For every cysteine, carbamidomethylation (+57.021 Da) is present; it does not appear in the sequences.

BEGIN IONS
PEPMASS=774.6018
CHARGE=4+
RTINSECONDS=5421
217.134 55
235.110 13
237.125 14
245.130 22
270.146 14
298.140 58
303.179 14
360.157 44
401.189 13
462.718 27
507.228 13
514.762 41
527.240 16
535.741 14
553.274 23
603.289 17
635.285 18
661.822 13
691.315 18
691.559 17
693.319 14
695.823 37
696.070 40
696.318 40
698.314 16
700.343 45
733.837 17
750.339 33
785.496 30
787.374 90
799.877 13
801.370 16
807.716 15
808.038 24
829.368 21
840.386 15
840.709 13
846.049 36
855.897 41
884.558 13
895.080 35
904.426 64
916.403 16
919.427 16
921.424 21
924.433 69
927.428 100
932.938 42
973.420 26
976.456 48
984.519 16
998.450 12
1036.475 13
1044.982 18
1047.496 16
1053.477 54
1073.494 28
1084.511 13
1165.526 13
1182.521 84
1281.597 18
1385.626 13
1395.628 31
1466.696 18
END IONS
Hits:
1) DSLPFDFQGHSGPPFANVEEHSFSYGAR: firm
Monoisotopic mass: 3094.3846 Da
Intensity explained: 73%
Backbone bonds with an ion: 20 of 27
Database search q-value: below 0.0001
From protein: RNA-binding protein 6 (RBM6, P78332)
Position in protein: 51-78
Species: Homo sapiens
Precursor neutral mass: 3094.378 Da
Interpreted peaks:
303.18: y3
553.27: y5
700.34: y6
787.37: y7
924.43: y8
462.72: y8^2
1053.48: y9
527.24: y9^2
1182.52: y10
1281.60: y11
1395.63: y12
698.31: y12^2
733.84: y13^2
855.90: y15^2
904.43: y16^2
603.29: y16^3
932.94: y17^2
976.46: y18^2
1044.98: y19^2
1073.49: y20^2
807.72: y22^3
846.05: y23^3
895.08: y24^3
927.43: y25^3
695.82: y25^4
1385.63: b13
693.32: b13^2
1036.48: y19-NH3^2
298.14: b3-H2O
217.13: int(PF-CO)
235.11: int(SF)
245.13: int(PF)
360.16: int(PFD)
507.23: int(PFDF)
635.29: int(PFDFQ)
696.07: y25^4+i
696.32: y25^4+2i

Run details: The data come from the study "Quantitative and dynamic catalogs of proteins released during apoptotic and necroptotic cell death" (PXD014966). Species: Homo sapiens. The sample: time: 7 h; method: label-free. Proteolysis: trypsin. Dissociation method: HCD.